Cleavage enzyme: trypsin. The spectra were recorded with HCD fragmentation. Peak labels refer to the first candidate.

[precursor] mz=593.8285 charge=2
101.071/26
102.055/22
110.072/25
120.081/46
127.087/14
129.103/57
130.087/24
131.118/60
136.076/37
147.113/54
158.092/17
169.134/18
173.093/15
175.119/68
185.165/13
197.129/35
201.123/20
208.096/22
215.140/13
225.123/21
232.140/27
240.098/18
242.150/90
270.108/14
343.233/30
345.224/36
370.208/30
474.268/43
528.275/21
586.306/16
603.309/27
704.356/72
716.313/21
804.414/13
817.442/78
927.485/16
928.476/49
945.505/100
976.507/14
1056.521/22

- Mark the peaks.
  {"y(1) +R": 175.12, "y(2) +G": 232.14, "y(3) +I": 345.22, "y(4) +E": 474.27, "y(5) +E": 603.31, "y(6) +T": 704.36, "y(7) +L": 817.44, "y(8) +Q": 945.51, "b(2) +IQ": 242.15, "b(3) +Q": 370.21, "y(1)-17": 158.09, "y(8)-18": 927.49, "y(8)-17": 928.48, "y(9)-18^2": 528.28, "b(2)-17": 225.12, "int LT-18": 197.13, "int LT": 215.14, "imm Q": 101.07, "imm E": 102.06}

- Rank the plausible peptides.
  IQQLTEEIGR
ID confidence: 0.99
Other possibilities: none